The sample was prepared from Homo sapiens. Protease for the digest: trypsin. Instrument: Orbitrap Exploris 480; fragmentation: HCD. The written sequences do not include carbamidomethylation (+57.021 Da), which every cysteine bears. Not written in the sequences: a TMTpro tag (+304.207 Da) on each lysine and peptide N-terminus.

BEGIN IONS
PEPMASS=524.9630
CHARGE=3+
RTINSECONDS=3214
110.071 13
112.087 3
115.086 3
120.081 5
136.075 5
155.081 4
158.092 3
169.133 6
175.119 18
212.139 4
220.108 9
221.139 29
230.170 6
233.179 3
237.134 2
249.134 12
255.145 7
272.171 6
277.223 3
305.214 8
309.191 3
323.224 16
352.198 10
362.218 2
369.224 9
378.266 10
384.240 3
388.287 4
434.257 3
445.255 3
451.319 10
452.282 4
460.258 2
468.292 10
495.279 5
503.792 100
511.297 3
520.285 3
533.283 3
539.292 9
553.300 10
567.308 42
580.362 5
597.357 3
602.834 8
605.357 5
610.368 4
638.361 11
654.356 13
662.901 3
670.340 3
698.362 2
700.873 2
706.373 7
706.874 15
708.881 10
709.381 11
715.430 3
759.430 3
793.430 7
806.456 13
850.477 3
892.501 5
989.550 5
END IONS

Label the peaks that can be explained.
y1 175.119, y2 272.171, y3 369.224, y4 468.292, y6 654.356, y9++ 503.792, b1 452.282, b2 567.308, b7++ 553.300, b8++ 602.834, y1-NH3 158.092, y2-NH3 255.145, y3-NH3 352.198, y7-NH3 793.430, y8-NH3 892.501, y9-NH3 989.550, y9-NH3++ 495.279, int PVRGE 539.292, int PVRGEV 638.361, imm(R-NH3) 112.087, imm(F) 120.081, intact tag 305.214

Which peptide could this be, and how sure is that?
FDPVRGEVPPR (confidence 99%)

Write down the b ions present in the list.
b1, b2, b7 and b8.

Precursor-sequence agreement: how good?
We calculate m/z 524.9654, so the error is -4.6 ppm.

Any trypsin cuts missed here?
The chain stayed uncut after R5, which makes 1.

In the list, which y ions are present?
y1, y2, y3, y4, y6 and y9.